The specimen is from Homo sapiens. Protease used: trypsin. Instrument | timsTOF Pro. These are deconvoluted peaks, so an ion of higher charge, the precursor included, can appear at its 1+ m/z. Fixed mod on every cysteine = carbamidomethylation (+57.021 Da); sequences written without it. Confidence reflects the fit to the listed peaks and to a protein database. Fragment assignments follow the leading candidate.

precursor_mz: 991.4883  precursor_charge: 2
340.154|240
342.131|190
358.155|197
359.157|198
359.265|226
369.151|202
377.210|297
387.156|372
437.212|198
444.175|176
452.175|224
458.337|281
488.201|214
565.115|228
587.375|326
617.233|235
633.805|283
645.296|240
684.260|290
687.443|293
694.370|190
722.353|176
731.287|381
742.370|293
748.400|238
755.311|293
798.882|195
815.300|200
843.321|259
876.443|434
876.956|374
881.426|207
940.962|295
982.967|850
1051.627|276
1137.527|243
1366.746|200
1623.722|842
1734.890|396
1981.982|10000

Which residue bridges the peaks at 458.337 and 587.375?
Here the gap is 129.038, a match for glutamate (E) with its residue mass of 129.043.

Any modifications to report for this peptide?
No, none.

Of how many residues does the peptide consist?
18 residues.

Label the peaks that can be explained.
b3-NH3+ = 342.13, b3+ = 359.16, y3+ = 359.27, internal EAVH = 437.21, internal QEEG = 444.18, y4+ = 458.34, b4+ = 488.20, y5+ = 587.38, b5+ = 617.23, b7+ = 731.29, y16++ = 876.44, y17++ = 940.96, parent-NH3++ = 982.97, y9+ = 1051.63, b15+ = 1623.72, parent+ = 1981.98

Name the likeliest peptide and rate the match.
{"TEQEEGGEAVHEVEVVIK": "very high"}

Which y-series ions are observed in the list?
y3, y4, y5, y9, y16 and y17.

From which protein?
Coagulation factor X (F10, P00742), residues 293 to 310.